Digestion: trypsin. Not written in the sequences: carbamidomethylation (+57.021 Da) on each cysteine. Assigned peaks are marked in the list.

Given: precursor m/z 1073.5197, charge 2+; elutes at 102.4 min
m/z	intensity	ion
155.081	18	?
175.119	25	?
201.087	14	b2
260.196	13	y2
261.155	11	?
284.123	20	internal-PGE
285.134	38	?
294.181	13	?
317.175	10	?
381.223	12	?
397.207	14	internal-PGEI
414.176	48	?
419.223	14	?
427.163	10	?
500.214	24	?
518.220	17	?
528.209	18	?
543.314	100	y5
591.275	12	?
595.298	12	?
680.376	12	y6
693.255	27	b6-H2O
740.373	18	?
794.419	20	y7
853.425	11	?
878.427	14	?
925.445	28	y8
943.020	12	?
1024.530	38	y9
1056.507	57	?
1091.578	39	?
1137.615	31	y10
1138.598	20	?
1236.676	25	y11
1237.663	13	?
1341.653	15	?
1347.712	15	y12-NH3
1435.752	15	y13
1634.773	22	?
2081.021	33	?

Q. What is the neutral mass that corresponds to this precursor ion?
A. Mass (neutral) 2145.025 Da, computed as (m/z − 1.00728) × 2.

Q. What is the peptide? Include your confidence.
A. EAESFM[Oxidation]AQVIVMNHPGEIK, 99%

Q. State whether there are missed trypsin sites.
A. None present.

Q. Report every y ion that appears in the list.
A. y2, y5, y6, y7, y8, y9, y10, y11 and y13.

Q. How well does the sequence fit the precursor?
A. theoretical_mz=1073.5190; error=+0.6 ppm.